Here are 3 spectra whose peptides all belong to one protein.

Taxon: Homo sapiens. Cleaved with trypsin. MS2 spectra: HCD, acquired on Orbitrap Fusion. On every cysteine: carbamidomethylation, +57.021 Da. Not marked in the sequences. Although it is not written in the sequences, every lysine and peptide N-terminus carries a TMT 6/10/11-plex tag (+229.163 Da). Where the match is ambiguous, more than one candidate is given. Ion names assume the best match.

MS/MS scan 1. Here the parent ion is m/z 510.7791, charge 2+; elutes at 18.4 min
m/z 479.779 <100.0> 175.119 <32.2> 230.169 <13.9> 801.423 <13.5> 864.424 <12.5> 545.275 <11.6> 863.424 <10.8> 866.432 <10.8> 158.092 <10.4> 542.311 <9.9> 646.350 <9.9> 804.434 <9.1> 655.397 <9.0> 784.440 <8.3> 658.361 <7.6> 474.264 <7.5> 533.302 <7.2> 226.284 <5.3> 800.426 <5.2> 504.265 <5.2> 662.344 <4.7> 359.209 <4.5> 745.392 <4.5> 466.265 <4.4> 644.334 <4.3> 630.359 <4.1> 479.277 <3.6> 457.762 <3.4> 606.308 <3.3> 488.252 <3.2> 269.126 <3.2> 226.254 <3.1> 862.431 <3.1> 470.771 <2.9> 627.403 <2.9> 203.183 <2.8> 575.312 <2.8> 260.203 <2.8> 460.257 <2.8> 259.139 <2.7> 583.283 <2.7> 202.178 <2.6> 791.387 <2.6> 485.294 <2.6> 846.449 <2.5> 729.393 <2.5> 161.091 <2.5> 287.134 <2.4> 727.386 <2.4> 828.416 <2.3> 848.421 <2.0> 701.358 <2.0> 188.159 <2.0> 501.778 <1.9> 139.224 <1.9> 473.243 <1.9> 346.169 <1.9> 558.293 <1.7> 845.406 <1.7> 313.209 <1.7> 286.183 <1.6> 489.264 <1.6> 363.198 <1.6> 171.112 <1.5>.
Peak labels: {"175.119": "y1", "230.169": "tag ion", "545.275": "b3", "158.092": "y1-NH3", "658.361": "b4", "533.302": "y5", "662.344": "y6", "359.209": "b1", "745.392": "b5", "644.334": "y6-H2O", "630.359": "a4", "488.252": "b2", "460.257": "a2", "259.139": "y2-NH3", "846.449": "b6", "727.386": "b5-H2O", "501.778": "precursor-H2O++", "346.169": "y3-NH3", "363.198": "y3"}
Plausible peptides:
- EEGLSTR [0.98]

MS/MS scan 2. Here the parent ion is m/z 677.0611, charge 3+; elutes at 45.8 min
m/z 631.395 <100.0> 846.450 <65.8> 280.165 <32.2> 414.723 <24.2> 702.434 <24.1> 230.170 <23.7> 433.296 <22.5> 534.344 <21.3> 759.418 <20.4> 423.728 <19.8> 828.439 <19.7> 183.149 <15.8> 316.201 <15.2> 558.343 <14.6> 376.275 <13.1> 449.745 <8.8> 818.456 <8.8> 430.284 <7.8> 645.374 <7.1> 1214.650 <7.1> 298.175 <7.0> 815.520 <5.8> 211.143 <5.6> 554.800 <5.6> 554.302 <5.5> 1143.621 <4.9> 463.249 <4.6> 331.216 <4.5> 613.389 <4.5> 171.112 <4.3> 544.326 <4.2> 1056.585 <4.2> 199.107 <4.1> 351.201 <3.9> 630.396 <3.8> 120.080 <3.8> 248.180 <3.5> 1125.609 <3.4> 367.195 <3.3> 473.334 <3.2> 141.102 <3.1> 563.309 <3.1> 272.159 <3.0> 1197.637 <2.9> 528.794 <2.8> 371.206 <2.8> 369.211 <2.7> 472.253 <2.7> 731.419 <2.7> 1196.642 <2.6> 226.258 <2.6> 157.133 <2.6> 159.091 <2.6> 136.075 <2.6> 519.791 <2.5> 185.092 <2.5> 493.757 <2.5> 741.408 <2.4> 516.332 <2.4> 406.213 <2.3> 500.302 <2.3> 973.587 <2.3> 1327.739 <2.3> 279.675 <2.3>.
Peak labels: {"631.395": "y4", "846.450": "b6", "280.165": "internal SPI-H2O", "702.434": "y5", "230.170": "tag ion", "433.296": "y2", "534.344": "y3", "759.418": "b5", "828.439": "b6-H2O", "183.149": "internal PI-CO", "316.201": "y4++", "558.343": "b3", "376.275": "y1", "818.456": "a6", "430.284": "b2", "645.374": "b4", "1214.650": "b10", "298.175": "internal SPI", "815.520": "y6", "211.143": "internal PI", "1143.621": "b9", "331.216": "b1", "613.389": "y4-H2O", "171.112": "internal PT-CO", "1056.585": "b8", "199.107": "internal PT", "1125.609": "b9-H2O", "272.159": "internal ISA", "1197.637": "b10-NH3", "369.211": "internal PISA", "731.419": "a5", "1196.642": "b10-H2O", "185.092": "internal SP", "741.408": "b5-H2O", "516.332": "y3-H2O", "973.587": "y8", "1327.739": "b11"}
Plausible peptides:
- TVQSNSPISALAPTGK [0.99]

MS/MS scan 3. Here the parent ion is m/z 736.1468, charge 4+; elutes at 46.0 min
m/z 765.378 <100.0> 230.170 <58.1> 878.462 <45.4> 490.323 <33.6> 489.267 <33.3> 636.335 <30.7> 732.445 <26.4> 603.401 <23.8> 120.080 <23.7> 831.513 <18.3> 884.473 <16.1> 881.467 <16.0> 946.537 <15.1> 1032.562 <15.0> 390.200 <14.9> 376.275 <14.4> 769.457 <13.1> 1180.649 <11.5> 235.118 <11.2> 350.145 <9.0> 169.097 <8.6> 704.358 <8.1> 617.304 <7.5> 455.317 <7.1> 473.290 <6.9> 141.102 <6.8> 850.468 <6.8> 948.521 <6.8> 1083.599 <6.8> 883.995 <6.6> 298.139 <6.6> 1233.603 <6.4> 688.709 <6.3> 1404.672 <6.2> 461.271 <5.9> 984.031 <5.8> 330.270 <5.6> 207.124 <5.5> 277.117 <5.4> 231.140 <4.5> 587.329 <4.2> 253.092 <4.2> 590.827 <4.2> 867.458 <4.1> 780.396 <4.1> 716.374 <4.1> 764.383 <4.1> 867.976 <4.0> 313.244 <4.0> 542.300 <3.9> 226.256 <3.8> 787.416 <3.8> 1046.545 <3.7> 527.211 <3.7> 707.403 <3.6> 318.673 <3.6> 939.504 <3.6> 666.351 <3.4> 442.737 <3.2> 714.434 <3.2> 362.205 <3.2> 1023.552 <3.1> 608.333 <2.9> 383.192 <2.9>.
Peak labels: {"765.378": "b4", "230.170": "tag ion", "878.462": "b5", "490.323": "y2", "489.267": "b2", "636.335": "b3", "732.445": "y4", "603.401": "y3", "120.080": "imm(F)", "831.513": "y5", "881.467": "b11++", "946.537": "y6", "1032.562": "y14++", "390.200": "b1", "376.275": "y1", "769.457": "y9++", "1180.649": "y8", "235.118": "internal PH", "350.145": "internal PHD", "169.097": "internal PA", "704.358": "b14+++", "455.317": "internal KP", "473.290": "y2-NH3", "141.102": "internal PA-CO", "850.468": "a5", "948.521": "y12++", "1083.599": "y7", "883.995": "y11++", "298.139": "internal PAE", "688.709": "y14+++", "1404.672": "b10", "461.271": "a2", "984.031": "y13++", "207.124": "internal PH-CO", "277.117": "internal FE", "253.092": "internal HD", "590.827": "y8++", "780.396": "b16+++", "716.374": "internal ENDK", "542.300": "y7++", "1046.545": "b7", "527.211": "internal PAEND", "707.403": "internal DKPH", "939.504": "y12-H2O++", "714.434": "y4-H2O", "362.205": "a1", "1023.552": "y14-H2O++", "608.333": "a3"}
Plausible peptides:
- CVFELPAENDKPHDVEINK [0.99]

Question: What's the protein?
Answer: Vesicle-associated membrane protein-associated protein B/C (VAPB, O95292).

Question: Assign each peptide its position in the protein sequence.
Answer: CVFELPAENDKPHDVEINK (121-139), TVQSNSPISALAPTGK (201-216), EEGLSTR (217-223).

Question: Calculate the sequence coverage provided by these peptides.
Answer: 42 out of 243 residues (17%).